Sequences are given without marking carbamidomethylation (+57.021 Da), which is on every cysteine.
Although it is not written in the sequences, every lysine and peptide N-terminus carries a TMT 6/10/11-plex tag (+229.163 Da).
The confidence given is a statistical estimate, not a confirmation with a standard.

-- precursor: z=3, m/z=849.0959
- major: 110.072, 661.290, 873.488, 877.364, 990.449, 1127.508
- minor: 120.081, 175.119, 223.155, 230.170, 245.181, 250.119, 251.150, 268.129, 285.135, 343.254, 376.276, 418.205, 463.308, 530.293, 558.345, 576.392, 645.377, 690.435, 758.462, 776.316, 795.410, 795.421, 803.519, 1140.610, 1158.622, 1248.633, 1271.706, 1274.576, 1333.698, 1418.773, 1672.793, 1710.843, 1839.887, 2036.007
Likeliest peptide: LSQSLDPSTLFHLTDNEAGDR, 99%
Modified residues: only the fixed ones | Backbone bonds with an ion: 14 of 20 | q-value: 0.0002 | Order not shown by the fragments: S2-Q3, P7-T9, N16-E17, A18-D20
What each peak is:
m/z 175.119: y1 +R
m/z 418.205: y4 +AGD
m/z 661.290: y6 +NE
m/z 776.316: y7 +D
m/z 877.364: y8 +T
m/z 990.449: y9 +L
m/z 1127.508: y10 +H
m/z 1274.576: y11 +F
m/z 1672.793: y15
m/z 343.254: b1 +L
m/z 558.345: b3 +SQ
m/z 645.377: b4 +S
m/z 758.462: b5 +L
m/z 873.488: b6 +D
m/z 1158.622: b9 +PST
m/z 1271.706: b10 +L
m/z 1418.773: b11 +F
m/z 1140.610: b9-H2O
m/z 223.155: internal HL-CO
m/z 251.150: internal HL
m/z 285.135: internal FH
m/z 110.072: Imm-H
m/z 120.081: Imm-F
m/z 230.170: whole tag

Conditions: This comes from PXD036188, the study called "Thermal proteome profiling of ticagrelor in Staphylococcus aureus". The analysed material came from Staphylococcus aureus. Recorded for this sample: tmt mix: ticagrelor doses and temperatures (2D thermal proteome profiling). The proteins had been digested by trypsin. Note that the instrument was Q Exactive.